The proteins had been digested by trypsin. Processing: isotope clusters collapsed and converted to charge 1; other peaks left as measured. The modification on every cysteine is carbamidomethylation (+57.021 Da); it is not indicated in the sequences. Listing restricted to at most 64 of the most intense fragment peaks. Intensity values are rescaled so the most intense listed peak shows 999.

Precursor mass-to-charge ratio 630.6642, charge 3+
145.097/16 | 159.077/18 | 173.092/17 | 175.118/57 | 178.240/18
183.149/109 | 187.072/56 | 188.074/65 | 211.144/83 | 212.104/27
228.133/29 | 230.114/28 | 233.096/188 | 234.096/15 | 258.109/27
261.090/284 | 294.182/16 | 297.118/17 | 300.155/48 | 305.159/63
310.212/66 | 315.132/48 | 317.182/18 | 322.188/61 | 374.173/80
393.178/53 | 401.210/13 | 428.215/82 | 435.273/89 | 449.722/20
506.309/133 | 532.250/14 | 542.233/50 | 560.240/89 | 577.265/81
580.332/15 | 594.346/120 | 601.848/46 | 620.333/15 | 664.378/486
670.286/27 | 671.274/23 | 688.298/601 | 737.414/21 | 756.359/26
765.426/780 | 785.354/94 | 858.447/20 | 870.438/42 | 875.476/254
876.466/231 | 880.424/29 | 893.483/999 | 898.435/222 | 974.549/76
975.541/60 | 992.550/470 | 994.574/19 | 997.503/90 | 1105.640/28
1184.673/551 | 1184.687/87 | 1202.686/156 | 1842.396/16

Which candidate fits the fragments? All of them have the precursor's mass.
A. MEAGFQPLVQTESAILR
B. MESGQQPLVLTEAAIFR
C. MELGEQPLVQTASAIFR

C: MELGEQPLVQTASAIFR. Matches (b and y ions) = 2 for A, 5 for B and 18 for C.

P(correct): 99%
Peak annotations: 175.118 [y_1 +R], 322.188 [y_2 +F], 435.273 [y_3 +I], 506.309 [y_4 +A], 664.378 [y_6 +AS], 765.426 [y_7 +T], 893.483 [y_8 +Q], 992.550 [y_9 +V], 1105.640 [y_10 +L], 1202.686 [y_11 +P], 601.848 [y_11 2+], 261.090 [b_2 +ME], 374.173 [b_3 +L], 560.240 [b_5 +GE], 688.298 [b_6 +Q], 785.354 [b_7 +P], 898.435 [b_8 +L], 997.503 [b_9 +V], 305.159 [y_2-NH3], 875.476 [y_8-H2O], 876.466 [y_8-NH3], 974.549 [y_9-H2O], 1184.673 [y_11-H2O], 542.233 [b_5-H2O], 670.286 [b_6-H2O], 671.274 [b_6-NH3], 880.424 [b_8-H2O], 233.096 [a_2], 870.438 [a_8], 145.097 [int TA-CO], 159.077 [int AS], 173.092 [int TA], 183.149 [int PL-CO], 187.072 [int GE], 211.144 [int PL], 212.104 [int QT-H2O], 228.133 [int VQ], 230.114 [int QT], 258.109 [int EQ], 297.118 [int GEQ-H2O], 300.155 [int ELG], 310.212 [int PLV], 315.132 [int GEQ], 428.215 [int LGEQ]